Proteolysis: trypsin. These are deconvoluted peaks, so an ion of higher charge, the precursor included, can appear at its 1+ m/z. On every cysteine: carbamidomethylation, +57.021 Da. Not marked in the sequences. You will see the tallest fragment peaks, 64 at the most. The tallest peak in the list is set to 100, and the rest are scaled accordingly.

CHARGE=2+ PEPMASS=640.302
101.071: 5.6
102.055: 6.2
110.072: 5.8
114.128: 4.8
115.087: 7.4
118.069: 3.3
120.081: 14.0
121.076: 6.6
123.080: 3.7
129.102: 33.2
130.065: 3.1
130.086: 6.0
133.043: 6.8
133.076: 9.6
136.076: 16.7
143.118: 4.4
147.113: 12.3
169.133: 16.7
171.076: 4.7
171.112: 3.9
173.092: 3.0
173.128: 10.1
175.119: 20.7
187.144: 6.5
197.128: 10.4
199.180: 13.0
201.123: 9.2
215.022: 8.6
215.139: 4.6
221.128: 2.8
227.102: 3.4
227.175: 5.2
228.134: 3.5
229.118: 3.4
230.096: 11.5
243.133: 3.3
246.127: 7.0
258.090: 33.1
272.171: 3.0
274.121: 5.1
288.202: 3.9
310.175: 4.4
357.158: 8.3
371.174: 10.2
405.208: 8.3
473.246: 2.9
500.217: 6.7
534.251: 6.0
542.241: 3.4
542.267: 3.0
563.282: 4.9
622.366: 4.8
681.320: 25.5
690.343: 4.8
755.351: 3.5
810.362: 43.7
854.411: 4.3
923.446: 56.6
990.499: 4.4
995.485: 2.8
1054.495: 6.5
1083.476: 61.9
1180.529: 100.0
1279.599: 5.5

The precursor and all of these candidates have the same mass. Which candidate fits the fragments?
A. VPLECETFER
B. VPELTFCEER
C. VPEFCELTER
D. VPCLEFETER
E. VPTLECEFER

Result: D, VPCLEFETER. A count of matched b and y ions gives 6 for A, 5 for B, 7 for C, 11 for D and 5 for E.

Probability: 0.99
Annotated peaks: 175.119 = y1 | 405.208 = y3 | 534.251 = y4 | 681.320 = y5 | 810.362 = y6 | 923.446 = y7 | 1083.476 = y8 | 542.241 = y8^2 | 1180.529 = y9 | 197.128 = b2 | 357.158 = b3 | 169.133 = a2 | 1279.599 = parent | 215.139 = int(LE-28) | 230.096 = int(PC-28) | 243.133 = int(LE) | 246.127 = int(CL-28) | 258.090 = int(PC) | 274.121 = int(CL) | 371.174 = int(PCL) | 500.217 = int(PCLE) | 102.055 = imm E | 120.081 = imm F | 133.043 = imm C(cam)